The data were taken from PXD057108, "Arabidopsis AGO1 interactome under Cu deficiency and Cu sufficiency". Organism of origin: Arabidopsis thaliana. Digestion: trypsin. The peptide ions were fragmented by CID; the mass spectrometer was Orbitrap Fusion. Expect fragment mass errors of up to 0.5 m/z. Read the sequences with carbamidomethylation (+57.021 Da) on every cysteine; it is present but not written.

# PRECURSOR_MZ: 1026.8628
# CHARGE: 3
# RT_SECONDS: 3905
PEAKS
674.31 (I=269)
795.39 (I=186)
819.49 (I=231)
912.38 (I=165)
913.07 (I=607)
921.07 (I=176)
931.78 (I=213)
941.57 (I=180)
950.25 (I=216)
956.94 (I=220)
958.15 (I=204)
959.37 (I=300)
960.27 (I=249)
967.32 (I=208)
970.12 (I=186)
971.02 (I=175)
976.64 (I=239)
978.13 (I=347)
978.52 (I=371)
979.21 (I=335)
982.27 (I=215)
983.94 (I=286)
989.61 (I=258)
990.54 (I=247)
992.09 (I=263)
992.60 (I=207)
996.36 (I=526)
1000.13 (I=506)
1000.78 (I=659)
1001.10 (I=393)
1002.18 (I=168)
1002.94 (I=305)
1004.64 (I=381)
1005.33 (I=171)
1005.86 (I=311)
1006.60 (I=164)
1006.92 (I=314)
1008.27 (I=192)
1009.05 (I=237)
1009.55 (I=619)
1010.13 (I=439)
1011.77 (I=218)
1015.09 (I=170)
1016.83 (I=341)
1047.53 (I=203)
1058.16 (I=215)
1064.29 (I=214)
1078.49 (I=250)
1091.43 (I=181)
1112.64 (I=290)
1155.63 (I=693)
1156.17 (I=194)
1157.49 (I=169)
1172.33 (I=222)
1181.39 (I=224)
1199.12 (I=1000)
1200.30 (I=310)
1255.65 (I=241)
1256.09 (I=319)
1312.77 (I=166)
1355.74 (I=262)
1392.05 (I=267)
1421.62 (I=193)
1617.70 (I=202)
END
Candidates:
* ALLAEALSSEAATLQ(deam)TEDGKTALNSWSTAK [0.50]
* ALLAEALSSEAATLQTEDGKTALN(deam)SWSTAK [0.25]
Fragment ions under the best match: 976.64 -> y18++, 992.09 -> b20-H2O++, 1000.78 -> b20++, 1047.53 -> y20++, 1078.49 -> y10, 1155.63 -> y22++, 1199.12 -> y23++, 1256.09 -> y24++, 1355.74 -> y26++